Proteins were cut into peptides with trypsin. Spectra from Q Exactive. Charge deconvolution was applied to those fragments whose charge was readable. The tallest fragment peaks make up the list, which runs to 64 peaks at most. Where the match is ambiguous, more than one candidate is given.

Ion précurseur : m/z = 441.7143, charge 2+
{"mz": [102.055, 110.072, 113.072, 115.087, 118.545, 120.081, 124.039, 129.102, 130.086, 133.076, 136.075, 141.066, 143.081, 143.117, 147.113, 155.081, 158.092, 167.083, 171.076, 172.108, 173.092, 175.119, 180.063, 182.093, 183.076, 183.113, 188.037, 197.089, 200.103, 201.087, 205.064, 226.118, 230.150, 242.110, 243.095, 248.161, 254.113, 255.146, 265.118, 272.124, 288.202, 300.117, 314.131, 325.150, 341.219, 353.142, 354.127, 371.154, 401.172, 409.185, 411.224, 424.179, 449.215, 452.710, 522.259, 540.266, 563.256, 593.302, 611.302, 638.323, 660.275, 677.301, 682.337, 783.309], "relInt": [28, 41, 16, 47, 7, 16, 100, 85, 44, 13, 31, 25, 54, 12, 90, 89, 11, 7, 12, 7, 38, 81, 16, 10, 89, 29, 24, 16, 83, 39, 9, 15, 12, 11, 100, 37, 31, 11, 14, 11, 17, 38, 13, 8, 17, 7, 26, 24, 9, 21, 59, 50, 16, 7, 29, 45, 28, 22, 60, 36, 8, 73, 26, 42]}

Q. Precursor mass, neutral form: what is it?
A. Take the m/z, subtract 1.00728, multiply what remains by 2, and you get 881.414 Da.

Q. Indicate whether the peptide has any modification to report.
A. No, there is none to report.

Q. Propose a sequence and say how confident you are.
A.
  EAAAEYTK (almost certain, 99%)

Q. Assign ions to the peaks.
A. 102.055 a1 | 129.102 y1-18 | 130.086 y1-17 | 136.075 Y immonium | 147.113 y1 | 173.092 a2 | 183.076 b2-18 | 201.087 b2 | 230.150 y2-18 | 248.161 y2 | 254.113 b3-18 | 272.124 b3 | 325.150 b4-18 | 411.224 y3 | 522.259 y4-18 | 540.266 y4 | 611.302 y5 | 682.337 y6